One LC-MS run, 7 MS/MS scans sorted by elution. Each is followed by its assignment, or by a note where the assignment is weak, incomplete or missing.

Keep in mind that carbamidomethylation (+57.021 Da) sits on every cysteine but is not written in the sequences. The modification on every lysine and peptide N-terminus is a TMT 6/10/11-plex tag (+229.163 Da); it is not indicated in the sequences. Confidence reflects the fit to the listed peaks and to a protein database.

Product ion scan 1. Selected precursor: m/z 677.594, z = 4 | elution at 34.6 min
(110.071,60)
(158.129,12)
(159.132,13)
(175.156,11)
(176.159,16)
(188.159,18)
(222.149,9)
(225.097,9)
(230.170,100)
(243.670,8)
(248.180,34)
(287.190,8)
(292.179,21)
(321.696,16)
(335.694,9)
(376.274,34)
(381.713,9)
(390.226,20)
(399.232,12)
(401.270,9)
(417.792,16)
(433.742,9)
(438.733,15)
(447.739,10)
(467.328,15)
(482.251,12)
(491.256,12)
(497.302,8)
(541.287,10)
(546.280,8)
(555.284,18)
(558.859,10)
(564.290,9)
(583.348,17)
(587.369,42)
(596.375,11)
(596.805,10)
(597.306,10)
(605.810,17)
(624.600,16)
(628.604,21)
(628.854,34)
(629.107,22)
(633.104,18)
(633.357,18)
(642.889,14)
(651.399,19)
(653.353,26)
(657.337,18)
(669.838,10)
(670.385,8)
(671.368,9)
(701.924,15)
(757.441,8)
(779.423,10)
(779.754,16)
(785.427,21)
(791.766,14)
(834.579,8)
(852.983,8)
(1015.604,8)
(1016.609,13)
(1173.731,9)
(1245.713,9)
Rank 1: GRAS[+79.9663]SHSSQTQGGGS[+79.9663]VTKK 0.95
Molecular formula: C97[13C]12H188N31[15N]3O41P2
Calculated mass: 2706.3460 Da
Peak labels: 110.071 = immonium H, 222.149 = b2²⁺, 230.170 = tag ion, 287.190 = b1, 292.179 = b4-H3PO4²⁺, 335.694 = b5-H3PO4²⁺, 376.274 = y1, 417.792 = y3²⁺, 447.739 = b7-H3PO4²⁺, 467.328 = y4²⁺, 491.256 = b8-H3PO4²⁺, 497.302 = b3-NH3, 555.284 = b9-H3PO4²⁺, 558.859 = y7-H3PO4²⁺, 583.348 = b4-H3PO4, 587.369 = y8-H3PO4²⁺, 605.810 = b10-H3PO4²⁺, 651.399 = y9-H3PO4²⁺, 669.838 = b11-H3PO4²⁺, 670.385 = b5-H3PO4, 701.924 = y10-H3PO4²⁺, 834.579 = y3, 852.983 = y13-H3PO4²⁺, 1173.731 = y8-H3PO4

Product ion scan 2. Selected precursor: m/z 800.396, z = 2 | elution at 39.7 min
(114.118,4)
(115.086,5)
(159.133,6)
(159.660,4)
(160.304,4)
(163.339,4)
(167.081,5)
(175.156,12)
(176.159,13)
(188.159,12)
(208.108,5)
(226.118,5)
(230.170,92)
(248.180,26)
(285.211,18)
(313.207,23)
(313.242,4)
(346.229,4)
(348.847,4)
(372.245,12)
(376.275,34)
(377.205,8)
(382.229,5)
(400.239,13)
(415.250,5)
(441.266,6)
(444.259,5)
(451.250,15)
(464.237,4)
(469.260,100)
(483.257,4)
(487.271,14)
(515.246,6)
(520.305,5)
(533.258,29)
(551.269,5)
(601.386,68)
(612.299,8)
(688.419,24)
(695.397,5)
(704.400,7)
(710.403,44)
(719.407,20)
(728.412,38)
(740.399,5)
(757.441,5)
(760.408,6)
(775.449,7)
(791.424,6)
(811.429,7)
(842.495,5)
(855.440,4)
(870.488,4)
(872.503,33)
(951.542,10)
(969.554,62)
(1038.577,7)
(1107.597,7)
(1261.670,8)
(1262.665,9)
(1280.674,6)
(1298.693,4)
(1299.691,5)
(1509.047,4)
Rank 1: M[+15.9949]SS[+79.9663]PPSSPQK 0.99
Molecular formula: C59[13C]8H113N14[15N]2O24PS
Calculated mass: 1598.7781 Da
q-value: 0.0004
Peak labels: 230.170 = tag ion, 376.275 = y1, 377.205 = b1, 400.239 = b2-CH4SO, 464.237 = b2, 533.258 = b3-H3PO4, 601.386 = y3, 612.299 = y9²⁺, 688.419 = y4, 757.441 = y5-H2O, 775.449 = y5, 872.503 = y6, 951.542 = y7-H2O, 969.554 = y7, 1038.577 = y8-H3PO4

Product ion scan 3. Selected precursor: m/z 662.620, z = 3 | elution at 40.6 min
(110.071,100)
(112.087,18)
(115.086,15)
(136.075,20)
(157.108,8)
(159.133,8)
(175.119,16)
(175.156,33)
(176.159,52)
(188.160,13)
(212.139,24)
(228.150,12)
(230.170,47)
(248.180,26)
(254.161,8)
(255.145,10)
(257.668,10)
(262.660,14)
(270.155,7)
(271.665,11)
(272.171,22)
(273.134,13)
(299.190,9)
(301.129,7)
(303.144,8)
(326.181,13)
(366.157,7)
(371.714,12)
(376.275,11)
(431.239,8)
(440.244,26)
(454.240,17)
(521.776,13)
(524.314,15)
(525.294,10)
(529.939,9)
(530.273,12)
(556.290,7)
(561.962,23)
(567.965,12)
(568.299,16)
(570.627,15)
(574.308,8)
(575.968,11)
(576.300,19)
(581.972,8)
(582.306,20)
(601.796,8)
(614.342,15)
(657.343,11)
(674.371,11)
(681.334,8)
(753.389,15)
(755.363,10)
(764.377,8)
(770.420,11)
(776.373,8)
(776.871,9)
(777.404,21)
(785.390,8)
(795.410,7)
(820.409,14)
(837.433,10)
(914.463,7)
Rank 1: S[+79.9663]RSPMHY[+79.9663]M[+15.9949]YRPR 0.70; else S[+79.9663]RSPMHYM[+15.9949]Y[+79.9663]RPR 0.10; else SRS[+79.9663]PMHY[+79.9663]M[+15.9949]YRPR 0.10; else S[+79.9663]RS[+79.9663]PMHYM[+15.9949]YRPR 0.05
Localization is not certain.
Peak labels, taking the likeliest candidate: 110.071 = immonium H, 112.087 = immonium R-NH3, 136.075 = immonium Y, 157.108 = y1-H2O, 175.119 = y1, 228.150 = b2-H3PO4²⁺, 230.170 = tag ion, 254.161 = y2-H2O, 255.145 = y2-NH3, 271.665 = b3-H3PO4²⁺, 272.171 = y2, 366.157 = int(PMH), 454.240 = b6-H3PO4²⁺, 574.308 = y4-NH3, 674.371 = y5-CH4SO, 770.420 = b5-H3PO4

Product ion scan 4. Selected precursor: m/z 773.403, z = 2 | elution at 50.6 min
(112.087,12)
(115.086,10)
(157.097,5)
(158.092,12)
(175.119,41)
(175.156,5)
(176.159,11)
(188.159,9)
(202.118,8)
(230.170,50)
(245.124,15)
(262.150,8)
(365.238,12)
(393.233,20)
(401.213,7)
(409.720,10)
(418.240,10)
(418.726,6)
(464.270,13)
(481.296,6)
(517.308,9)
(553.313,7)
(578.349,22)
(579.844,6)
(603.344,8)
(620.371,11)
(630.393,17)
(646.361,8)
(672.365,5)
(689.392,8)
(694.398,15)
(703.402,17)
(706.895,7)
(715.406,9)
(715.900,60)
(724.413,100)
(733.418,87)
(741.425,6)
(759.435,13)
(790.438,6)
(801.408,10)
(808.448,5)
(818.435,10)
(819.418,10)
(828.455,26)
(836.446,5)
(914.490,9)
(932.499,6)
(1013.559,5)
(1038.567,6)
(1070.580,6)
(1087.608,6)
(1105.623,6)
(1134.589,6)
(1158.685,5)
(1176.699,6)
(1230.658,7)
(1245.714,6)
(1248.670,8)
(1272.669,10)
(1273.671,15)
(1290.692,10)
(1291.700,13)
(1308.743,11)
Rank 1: YARS[+79.9663]EIVGVSR 0.99
Molecular formula: C61[13C]4H110N18[15N]O22P
Calculated mass: 1544.7915 Da
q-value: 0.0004
Peak labels: 112.087 = immonium R-NH3, 157.097 = int(VG), 158.092 = y1-NH3, 175.119 = y1, 230.170 = tag ion, 245.124 = y2-NH3, 262.150 = y2, 365.238 = a1, 393.233 = b1, 401.213 = y4-NH3, 409.720 = b5-H3PO4²⁺, 418.240 = y4, 464.270 = b2, 517.308 = y5, 603.344 = b3-NH3, 620.371 = b3, 630.393 = y6, 689.392 = b4-H3PO4, 724.413 = prec-H3PO4²⁺, 741.425 = y7-H2O, 759.435 = y7, 818.435 = b5-H3PO4, 828.455 = y8-H3PO4, 1087.608 = b8-H3PO4

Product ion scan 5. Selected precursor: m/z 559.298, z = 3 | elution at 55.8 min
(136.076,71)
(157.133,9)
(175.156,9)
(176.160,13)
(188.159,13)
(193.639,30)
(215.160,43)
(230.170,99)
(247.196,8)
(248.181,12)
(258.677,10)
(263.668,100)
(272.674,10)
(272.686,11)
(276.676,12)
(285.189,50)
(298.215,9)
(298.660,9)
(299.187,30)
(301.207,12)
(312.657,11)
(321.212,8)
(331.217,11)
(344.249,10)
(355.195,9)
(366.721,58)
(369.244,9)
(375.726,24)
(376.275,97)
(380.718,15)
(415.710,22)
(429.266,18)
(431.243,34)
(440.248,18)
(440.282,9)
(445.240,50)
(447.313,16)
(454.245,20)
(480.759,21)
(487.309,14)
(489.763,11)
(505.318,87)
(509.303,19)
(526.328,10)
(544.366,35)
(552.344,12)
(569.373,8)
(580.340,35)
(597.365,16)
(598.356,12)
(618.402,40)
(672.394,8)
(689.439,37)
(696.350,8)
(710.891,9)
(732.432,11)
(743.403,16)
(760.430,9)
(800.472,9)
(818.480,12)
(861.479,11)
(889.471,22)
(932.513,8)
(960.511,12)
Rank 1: RAS[+79.9663]AYEALEK 0.99
Molecular formula: C65[13C]8H121N16[15N]2O24P
Calculated mass: 1674.8748 Da
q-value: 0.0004
Peak labels: 136.076 = immonium Y, 193.639 = b1²⁺, 230.170 = tag ion, 263.668 = b3-H3PO4²⁺, 299.187 = b4-H3PO4²⁺, 312.657 = b3²⁺, 376.275 = y1, 380.718 = b5-H3PO4²⁺, 440.282 = b2-NH3, 445.240 = b6-H3PO4²⁺, 480.759 = b7-H3PO4²⁺, 487.309 = y2-H2O, 505.318 = y2, 526.328 = b3-H3PO4, 597.365 = b4-H3PO4, 618.402 = y3, 689.439 = y4, 760.430 = b5-H3PO4, 800.472 = y5-H2O, 818.480 = y5, 889.471 = b6-H3PO4, 960.511 = b7-H3PO4

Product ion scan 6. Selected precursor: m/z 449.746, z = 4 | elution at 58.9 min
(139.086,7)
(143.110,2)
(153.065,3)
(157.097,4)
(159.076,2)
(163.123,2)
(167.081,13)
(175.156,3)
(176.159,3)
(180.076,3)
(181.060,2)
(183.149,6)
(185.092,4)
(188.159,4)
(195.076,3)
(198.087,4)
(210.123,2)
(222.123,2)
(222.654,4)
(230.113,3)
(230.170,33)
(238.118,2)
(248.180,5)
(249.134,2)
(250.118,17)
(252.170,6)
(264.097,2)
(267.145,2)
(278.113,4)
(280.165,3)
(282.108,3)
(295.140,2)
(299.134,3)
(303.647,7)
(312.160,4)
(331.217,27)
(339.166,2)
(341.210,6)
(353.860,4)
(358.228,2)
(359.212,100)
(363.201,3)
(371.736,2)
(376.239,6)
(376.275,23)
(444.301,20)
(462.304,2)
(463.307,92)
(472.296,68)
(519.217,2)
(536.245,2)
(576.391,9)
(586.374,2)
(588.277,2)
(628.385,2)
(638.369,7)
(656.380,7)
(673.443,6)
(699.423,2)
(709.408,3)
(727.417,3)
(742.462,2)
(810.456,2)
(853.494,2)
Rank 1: EIPSATQS[+79.9663]PISK 0.95
Molecular formula: C70[13C]8H133N16[15N]2O27P
Calculated mass: 1794.9534 Da
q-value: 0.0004
Peak labels: 157.097 = int(PS-CO), 159.076 = int(SA), 167.081 = int(PS-H2O), 185.092 = int(PS), 230.113 = int(TQ), 230.170 = tag ion, 331.217 = a1, 359.212 = b1, 371.736 = y5-H3PO4²⁺, 376.275 = y1, 444.301 = a2, 463.307 = y2, 472.296 = b2, 576.391 = y3, 628.385 = a4, 638.369 = b4-H2O, 656.380 = b4, 673.443 = y4, 699.423 = a5, 709.408 = b5-H2O, 727.417 = b5, 742.462 = y5-H3PO4, 810.456 = b6-H2O

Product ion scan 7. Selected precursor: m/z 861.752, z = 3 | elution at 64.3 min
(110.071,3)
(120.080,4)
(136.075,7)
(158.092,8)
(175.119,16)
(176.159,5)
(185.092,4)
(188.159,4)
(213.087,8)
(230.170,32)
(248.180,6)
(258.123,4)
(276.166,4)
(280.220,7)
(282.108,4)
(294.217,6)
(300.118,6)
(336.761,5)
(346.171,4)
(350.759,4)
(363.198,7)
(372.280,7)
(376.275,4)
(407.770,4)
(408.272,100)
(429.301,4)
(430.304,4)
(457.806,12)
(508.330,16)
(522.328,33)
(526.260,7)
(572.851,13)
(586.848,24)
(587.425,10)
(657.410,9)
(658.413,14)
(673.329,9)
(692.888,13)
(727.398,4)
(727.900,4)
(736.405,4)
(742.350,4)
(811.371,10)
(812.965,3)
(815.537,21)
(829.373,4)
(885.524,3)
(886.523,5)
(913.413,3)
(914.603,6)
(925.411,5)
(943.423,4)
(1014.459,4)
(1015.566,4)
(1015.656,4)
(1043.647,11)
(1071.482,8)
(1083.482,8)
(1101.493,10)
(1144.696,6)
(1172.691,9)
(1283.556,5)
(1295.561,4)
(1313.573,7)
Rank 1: KLDVEEPDSANSS[+79.9663]FYSTR 0.80; else KLDVEEPDSANS[+79.9663]SFYSTR 0.20
Localization is not certain.
Peak labels, taking the likeliest candidate: 120.080 = immonium F, 136.075 = immonium Y, 158.092 = y1-NH3, 175.119 = y1, 185.092 = int(PD-CO), 213.087 = int(PD), 230.170 = tag ion, 276.166 = y2, 282.108 = int(PDS-H2O), 294.217 = b1²⁺, 300.118 = int(PDS), 346.171 = y3-NH3, 350.759 = b2²⁺, 363.198 = y3, 408.272 = b3²⁺, 457.806 = b4²⁺, 522.328 = b5²⁺, 526.260 = y4, 586.848 = b6²⁺, 587.425 = b1, 673.329 = y5, 692.888 = b8²⁺, 727.398 = b9-H2O²⁺, 727.900 = b9-H2O²⁺ 13C, 736.405 = b9²⁺, 742.350 = y6-H3PO4, 815.537 = b3, 914.603 = b4, 943.423 = y8-H3PO4, 1014.459 = y9-H3PO4, 1015.656 = a5, 1043.647 = b5, 1101.493 = y10-H3PO4, 1144.696 = a6, 1172.691 = b6, 1313.573 = y12-H3PO4

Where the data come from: The biological material was derived from Homo sapiens. The sample: strain: KKU-213; material: biliary tract cancer cells; extract: IMAC phosphopeptide enrichment. Enzymatic digestion was performed using trypsin. Note that the instrument was Q Exactive.